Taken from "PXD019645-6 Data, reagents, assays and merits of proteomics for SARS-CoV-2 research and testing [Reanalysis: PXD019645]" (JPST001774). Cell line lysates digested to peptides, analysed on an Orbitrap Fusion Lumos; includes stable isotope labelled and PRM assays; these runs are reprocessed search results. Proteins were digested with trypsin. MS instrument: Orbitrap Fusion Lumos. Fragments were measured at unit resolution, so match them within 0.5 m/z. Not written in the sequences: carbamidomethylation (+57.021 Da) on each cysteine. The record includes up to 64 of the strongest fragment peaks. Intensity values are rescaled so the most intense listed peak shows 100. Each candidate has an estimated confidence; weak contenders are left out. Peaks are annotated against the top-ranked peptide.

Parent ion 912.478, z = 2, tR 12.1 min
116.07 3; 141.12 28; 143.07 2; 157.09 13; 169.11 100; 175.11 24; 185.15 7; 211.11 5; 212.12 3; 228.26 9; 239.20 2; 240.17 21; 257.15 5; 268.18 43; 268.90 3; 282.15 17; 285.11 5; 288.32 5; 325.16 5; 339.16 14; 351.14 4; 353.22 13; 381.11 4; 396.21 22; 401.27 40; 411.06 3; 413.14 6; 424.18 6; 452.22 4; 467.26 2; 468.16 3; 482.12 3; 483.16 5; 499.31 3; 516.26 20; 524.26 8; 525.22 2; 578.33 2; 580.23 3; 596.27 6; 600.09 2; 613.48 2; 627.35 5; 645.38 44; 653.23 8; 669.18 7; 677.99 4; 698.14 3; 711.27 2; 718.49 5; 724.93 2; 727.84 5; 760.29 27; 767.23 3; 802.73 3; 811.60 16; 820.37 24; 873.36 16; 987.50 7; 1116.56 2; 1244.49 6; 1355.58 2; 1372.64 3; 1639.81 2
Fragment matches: y1+ at 175.11; y2+ at 288.32; y3+ at 401.27; y4+ at 516.26; y5+ at 645.38; y6+ at 760.29; y7+ at 873.36; y8+ at 987.50; y9+ at 1116.56; y10+ at 1244.49; y11+ at 1372.64; y14+ at 1639.81; b2+ at 185.15; b3+ at 282.15; b4+ at 353.22; b5+ at 452.22; b6+ at 580.23; y4-NH3+ at 499.31; y5-H2O+ at 627.35; y11-NH3+ at 1355.58; y14-H2O++ at 811.60; a4+ at 325.16; a5+ at 424.18; a2+ or y1-H2O+ at 157.09; b8-NH3+ or y14++ at 820.37
Proposed sequence: ALPAVQQENLDEDLIR
Certainty: high
PTMs: none | Molecular formula: C78H130N22O28 | Calculated monoisotopic mass: 1822.9425 Da | Intensity explained: 47% | Bonds covered: 14 of 15 | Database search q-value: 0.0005 | Neutral mass: 1822.941 Da | Order not shown by the fragments: A1-L2